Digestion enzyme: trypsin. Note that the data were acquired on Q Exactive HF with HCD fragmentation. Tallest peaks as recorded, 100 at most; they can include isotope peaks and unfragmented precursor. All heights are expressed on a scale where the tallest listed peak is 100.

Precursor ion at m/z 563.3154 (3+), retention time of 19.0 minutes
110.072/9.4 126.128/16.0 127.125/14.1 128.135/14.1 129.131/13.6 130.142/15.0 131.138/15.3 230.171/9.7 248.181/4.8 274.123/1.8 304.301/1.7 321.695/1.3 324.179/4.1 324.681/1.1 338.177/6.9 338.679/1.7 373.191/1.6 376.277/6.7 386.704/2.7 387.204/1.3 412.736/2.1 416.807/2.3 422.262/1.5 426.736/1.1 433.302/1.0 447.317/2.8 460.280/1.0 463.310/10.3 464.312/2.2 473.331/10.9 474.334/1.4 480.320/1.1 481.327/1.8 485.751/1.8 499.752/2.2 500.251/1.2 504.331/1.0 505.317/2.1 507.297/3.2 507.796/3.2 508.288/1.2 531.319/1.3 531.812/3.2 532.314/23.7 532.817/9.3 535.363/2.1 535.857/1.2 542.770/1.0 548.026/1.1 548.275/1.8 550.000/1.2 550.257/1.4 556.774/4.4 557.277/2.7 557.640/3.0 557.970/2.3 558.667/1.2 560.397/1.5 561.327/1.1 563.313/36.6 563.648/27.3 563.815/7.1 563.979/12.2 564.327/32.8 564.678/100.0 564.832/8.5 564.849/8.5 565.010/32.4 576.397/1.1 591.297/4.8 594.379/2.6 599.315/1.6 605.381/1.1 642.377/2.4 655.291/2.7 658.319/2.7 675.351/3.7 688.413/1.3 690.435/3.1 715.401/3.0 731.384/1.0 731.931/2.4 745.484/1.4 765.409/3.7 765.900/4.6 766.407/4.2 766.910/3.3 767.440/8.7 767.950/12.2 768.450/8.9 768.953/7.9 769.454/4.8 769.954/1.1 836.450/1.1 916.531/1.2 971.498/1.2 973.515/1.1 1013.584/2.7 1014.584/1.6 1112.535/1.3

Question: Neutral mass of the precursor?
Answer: 1686.924 Da; that is (m/z − 1.00728) times 3.

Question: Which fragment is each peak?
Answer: 126.128 reporter, 127.125 reporter, 128.135 reporter, 129.131 reporter, 130.142 reporter, 131.138 reporter, 230.171 tag ion, 338.177 b3 2+, 338.679 b3 2+ iso1, 376.277 y1, 386.704 b4 2+, 387.204 b4 2+ iso1, 463.310 y2, 464.312 y2 iso1, 499.752 b6 2+, 500.251 b6 2+ iso1, 507.297 y7 2+, 507.796 y7 2+ iso1, 556.774 b7 2+, 557.277 b7 2+ iso1, 557.640 precursor-NH3 3+, 557.970 precursor-NH3 3+ iso1, 563.313 precursor 3+, 563.648 precursor 3+ iso1, 563.979 precursor 3+ iso2, 576.397 y3, 658.319 b3-NH3, 675.351 b3, 690.435 y4, 916.531 y6, 1013.584 y7, 1014.584 y7 iso1, 1112.535 b7

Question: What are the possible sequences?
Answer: [TMT6plex]-RC[Carbamidomethyl]EPPENISK[TMT6plex] - very high

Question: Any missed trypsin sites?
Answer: 1, C-terminal to R1.

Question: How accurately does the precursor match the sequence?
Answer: Theoretical m/z 563.3116; mass error +6.8 ppm.